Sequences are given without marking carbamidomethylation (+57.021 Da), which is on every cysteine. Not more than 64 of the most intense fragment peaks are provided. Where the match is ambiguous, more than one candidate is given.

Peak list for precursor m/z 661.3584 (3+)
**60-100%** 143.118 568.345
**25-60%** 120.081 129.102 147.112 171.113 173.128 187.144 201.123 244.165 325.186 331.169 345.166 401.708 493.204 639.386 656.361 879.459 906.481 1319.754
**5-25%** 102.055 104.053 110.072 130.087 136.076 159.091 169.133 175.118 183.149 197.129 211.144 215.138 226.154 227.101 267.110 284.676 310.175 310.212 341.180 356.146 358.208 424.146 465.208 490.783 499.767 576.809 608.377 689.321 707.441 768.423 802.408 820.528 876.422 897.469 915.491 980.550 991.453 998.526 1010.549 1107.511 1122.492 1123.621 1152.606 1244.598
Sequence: unidentified
Neutral mass: 1981.053 Da

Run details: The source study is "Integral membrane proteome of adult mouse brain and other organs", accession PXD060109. Derived from Mus musculus. Experimental condition: genotype: wild type; material: spleen; extract: integral membrane fraction (carbonate-extracted); time: adult. The protein sample was treated with trypsin for digestion.